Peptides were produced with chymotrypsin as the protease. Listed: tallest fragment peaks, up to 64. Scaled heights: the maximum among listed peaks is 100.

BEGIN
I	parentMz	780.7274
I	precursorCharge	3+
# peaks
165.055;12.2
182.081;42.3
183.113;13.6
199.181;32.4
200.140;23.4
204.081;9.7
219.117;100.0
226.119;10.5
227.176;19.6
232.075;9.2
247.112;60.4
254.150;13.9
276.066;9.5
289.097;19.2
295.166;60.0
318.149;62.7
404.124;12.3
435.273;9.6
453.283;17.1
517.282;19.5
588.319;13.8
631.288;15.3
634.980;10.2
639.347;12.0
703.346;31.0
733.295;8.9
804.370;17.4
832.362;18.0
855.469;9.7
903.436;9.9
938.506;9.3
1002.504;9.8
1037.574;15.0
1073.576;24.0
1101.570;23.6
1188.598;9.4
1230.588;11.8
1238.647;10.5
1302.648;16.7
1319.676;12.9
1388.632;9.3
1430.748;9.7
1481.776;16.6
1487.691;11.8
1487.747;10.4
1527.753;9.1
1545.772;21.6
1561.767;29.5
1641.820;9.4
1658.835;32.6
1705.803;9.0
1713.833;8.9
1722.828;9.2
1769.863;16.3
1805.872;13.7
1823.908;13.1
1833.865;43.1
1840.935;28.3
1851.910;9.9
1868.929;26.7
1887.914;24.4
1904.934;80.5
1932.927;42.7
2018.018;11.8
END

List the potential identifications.
M(ox)VAKAADKGNVSNKDC(cam)AGVILY
Conf.: high
Alternative assignments: n/a

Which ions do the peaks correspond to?
182.081 → y1
295.166 → y2
1823.908 → y17
247.112 → b2
318.149 → b3
517.282 → b5
588.319 → b6
703.346 → b7
1002.504 → b10
1101.570 → b11
1188.598 → b12
1302.648 → b13
1430.748 → b14
1545.772 → b15
1705.803 → b16
1833.865 → b18
1932.927 → b19
183.113 → b2-CH4SO
254.150 → b3-CH4SO
453.283 → b5-CH4SO
639.347 → b7-CH4SO
938.506 → b10-CH4SO
1037.574 → b11-CH4SO
1238.647 → b13-CH4SO
1481.776 → b15-CH4SO
1527.753 → b15-H2O
1769.863 → b18-CH4SO
1868.929 → b19-CH4SO
219.117 → a2
1073.576 → a11
1805.872 → a18
1904.934 → a19
199.181 → int(IL-CO)
200.140 → int(AK)
204.081 → int(C(cam)A-CO)
227.176 → int(IL)
232.075 → int(C(cam)A)
276.066 → int(DC(cam))
289.097 → int(C(cam)AG)
404.124 → int(DC(cam)AG)

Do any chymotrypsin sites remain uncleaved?
The missed-cleavage count is 1, with no cut after L21.

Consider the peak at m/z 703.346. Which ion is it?
m/z 703.346 represents b7, namely the first 7 residues (MVAKAAD), charge 1+.

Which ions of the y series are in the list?
y1, y2 and y17.